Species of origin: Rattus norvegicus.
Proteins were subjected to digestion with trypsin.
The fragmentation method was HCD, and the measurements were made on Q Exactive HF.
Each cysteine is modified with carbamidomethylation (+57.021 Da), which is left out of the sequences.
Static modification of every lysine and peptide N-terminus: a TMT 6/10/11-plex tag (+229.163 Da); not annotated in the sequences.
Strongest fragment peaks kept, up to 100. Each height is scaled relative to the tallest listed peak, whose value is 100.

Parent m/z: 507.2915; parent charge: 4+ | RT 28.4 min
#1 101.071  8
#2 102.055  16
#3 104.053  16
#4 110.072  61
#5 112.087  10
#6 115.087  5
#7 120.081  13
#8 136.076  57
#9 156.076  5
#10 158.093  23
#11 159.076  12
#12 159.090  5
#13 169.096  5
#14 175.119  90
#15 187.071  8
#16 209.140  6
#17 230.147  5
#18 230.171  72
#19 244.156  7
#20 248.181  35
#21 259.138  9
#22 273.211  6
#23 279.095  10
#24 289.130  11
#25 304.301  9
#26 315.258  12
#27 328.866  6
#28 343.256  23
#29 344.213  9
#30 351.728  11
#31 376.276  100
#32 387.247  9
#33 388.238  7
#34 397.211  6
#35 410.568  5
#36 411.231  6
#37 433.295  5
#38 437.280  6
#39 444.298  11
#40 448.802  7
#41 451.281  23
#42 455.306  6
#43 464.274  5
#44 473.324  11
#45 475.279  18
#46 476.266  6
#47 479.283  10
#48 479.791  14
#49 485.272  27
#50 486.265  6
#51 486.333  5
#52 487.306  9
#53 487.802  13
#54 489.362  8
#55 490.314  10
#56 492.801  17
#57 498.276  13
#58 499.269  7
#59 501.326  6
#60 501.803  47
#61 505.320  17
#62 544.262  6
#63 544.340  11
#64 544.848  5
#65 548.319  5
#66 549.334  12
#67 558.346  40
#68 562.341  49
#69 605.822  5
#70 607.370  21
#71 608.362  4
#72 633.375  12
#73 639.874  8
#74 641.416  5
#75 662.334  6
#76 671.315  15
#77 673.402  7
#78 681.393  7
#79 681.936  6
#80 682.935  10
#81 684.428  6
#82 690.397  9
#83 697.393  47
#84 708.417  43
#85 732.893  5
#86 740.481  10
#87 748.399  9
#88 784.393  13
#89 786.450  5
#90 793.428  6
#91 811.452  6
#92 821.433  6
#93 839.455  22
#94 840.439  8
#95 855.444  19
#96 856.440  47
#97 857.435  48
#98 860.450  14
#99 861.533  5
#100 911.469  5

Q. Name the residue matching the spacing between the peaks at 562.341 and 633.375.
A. The difference is 71.034, which corresponds to alanine (A), residue mass 71.037.

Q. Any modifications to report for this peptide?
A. Modifications to report: none.

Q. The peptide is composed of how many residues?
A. Residue count: 12.

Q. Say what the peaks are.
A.
| m/z | ion |
|---|---|
| 376.276 | y1 +K |
| 505.320 | y2 +E |
| 562.341 | y3 +G |
| 633.375 | y4 +A |
| 748.399 | y5 +D |
| 911.469 | y6 +Y |
| 351.728 | b2^2 +KD |
| 387.247 | b3^2 +A |
| 451.281 | b4^2 +Q |
| 501.803 | b5^2 +T |
| 558.346 | b6^2 +L |
| 639.874 | b7^2 +Y |
| 697.393 | b8^2 +D |
| 487.306 | y2-18 |
| 244.156 | y2-18^2 |
| 544.340 | y3-18 |
| 492.801 | b5-18^2 |
| 549.334 | b6-18^2 |
| 101.071 | Q immonium |
| 102.055 | E immonium |
| 136.076 | Y immonium |
| 230.171 | whole tag |

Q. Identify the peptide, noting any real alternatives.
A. KDAQTLYDAGEK
Confidence: almost certain

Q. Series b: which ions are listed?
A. b2, b3, b4, b5, b6, b7 and b8.